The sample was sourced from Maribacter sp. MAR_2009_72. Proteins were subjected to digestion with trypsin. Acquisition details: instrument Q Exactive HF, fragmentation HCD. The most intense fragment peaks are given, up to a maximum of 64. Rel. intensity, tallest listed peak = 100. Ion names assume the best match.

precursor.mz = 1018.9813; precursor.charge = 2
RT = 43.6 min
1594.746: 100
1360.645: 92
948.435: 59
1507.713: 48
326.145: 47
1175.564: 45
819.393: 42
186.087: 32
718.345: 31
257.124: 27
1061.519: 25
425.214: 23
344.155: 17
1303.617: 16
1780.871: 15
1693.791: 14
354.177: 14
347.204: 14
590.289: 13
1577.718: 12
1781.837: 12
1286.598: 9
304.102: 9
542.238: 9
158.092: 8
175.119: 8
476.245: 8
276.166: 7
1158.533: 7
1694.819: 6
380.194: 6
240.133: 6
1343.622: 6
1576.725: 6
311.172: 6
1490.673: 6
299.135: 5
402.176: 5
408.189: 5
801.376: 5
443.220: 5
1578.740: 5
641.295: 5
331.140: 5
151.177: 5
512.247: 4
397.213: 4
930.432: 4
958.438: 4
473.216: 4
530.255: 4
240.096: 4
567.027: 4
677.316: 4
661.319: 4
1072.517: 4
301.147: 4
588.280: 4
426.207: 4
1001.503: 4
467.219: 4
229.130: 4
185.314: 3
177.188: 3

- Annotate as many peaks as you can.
  y1 = 175.119; y2 = 276.166; y3 = 347.204; y4 = 476.245; y5 = 590.289; y6 = 661.319; y7 = 718.345; y8 = 819.393; y9 = 948.435; y10 = 1061.519; y11 = 1175.564; y11++ = 588.280; y12 = 1303.617; y13 = 1360.645; y14 = 1507.713; y15 = 1594.746; y16 = 1693.791; b2 = 186.087; b3 = 257.124; b4 = 344.155; b5 = 443.220; b6 = 530.255; b7 = 677.316; y8-H2O = 801.376; y9-H2O = 930.432; y11-NH3 = 1158.533; y12-NH3 = 1286.598; y13-NH3 = 1343.622; y14-NH3 = 1490.673; y15-H2O = 1576.725; y15-NH3 = 1577.718; b3-NH3 = 240.096; b4-H2O = 326.145; b5-H2O = 425.214; b6-H2O = 512.247; b10-H2O = 958.438; b11-NH3 = 1072.517; a2 = 158.092; a3 = 229.130

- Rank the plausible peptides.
  NAASVSFGQNIETGANEATR
Reliability: confident

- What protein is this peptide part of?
  TonB-dependent Receptor Plug Domain (SAMN05192545_1519, A0ABY0UDL7, Maribacter dokdonensis), residues 767 to 786; it is shared, with other genes numbering 1.

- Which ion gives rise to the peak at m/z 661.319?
  The ion at m/z 661.319 is y6, corresponding to the last 6 residues (ANEATR), charge 1+.

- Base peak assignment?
  Peak at m/z 1594.746, assigned y15: the last 15 residues (SFGQNIETGANEATR), charge 1+.

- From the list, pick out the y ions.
  y1, y2, y3, y4, y5, y6, y7, y8, y9, y10, y11, y12, y13, y14, y15 and y16.